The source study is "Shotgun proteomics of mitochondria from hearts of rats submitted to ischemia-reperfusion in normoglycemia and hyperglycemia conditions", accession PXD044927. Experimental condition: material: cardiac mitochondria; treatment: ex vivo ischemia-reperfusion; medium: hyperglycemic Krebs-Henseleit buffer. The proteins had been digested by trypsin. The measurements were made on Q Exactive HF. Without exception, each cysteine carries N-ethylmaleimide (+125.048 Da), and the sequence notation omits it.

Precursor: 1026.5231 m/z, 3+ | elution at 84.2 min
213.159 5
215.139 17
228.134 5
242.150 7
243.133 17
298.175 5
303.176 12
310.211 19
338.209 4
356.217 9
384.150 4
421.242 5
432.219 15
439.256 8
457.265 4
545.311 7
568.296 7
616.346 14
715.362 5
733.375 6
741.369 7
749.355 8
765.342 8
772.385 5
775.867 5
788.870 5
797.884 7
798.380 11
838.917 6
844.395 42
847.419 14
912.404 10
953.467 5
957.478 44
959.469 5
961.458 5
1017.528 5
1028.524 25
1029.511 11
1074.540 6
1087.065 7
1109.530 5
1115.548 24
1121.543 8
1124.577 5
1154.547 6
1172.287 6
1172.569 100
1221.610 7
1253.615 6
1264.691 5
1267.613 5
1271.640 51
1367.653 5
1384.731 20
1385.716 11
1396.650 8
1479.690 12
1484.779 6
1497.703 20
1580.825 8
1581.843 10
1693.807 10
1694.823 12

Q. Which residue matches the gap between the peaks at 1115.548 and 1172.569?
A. The separation is 57.021, consistent with glycine (G) at residue mass 57.021.

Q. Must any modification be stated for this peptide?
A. No.

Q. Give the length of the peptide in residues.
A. Peptide length = 27 residues.

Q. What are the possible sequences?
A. ELLTEFGYKGEETPVIVGSALCALEQR
Assignment confidence: high

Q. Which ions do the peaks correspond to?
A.
int VI 213.16
a2 215.14
b2 243.13
int TPV 298.18
y2 303.18
int PVI 310.21
b3-18 338.21
b3 356.22
y3 432.22
b4-18 439.26
b4 457.27
y4 545.31
b5-18 568.30
y5 616.35
b6-18 715.36
b6 733.38
b13^2+ 749.36
b7-18 772.39
b14-18^2+ 788.87
b14^2+ 797.88
b14^2+ 13C 798.38
y6 844.40
b15^2+ 847.42
b8 953.47
y7 957.48
y8 1028.52
y9 1115.55
b10-17 1121.54
y10-18 1154.55
y10 1172.57
y11-18 1253.62
b11 1267.61
y11 1271.64
y12 1384.73
b12 1396.65
b13-18 1479.69
b13 1497.70
y14 1580.83
b15 1693.81
b15 13C 1694.82

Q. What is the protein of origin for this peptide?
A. Elongation factor Tu, mitochondrial (Tufm, P85834), residues 201 to 227; it is shared, with other genes numbering 1.